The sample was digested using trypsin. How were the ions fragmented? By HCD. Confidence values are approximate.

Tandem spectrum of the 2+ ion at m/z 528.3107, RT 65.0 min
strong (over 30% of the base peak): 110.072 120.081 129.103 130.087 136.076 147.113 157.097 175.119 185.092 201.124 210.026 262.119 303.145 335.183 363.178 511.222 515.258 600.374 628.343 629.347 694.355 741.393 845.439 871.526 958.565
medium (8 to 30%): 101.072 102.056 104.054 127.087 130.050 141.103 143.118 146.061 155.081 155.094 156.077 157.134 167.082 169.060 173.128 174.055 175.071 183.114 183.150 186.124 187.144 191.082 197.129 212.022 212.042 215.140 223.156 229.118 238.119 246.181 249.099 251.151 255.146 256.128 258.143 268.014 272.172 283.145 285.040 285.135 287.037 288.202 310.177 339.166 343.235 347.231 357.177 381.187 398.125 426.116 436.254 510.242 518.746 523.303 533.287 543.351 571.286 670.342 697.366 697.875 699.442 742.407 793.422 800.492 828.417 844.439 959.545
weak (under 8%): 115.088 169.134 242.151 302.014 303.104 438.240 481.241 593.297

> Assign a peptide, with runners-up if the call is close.
PSATVGPVTVK - very high, 99%

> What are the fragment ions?
y1-H2O 129.103 | y1-NH3 130.087 | y1 147.113 | a2 157.097 | b2-H2O 167.082 | b2 185.092 | b3-H2O 238.119 | y2 246.181 | b3 256.128 | b4-H2O 339.166 | y3 347.231 | b4 357.177 | b5-H2O 438.240 | y5 543.351 | y6 600.374 | y7 699.442 | y8 800.492 | y9 871.526 | y10 958.565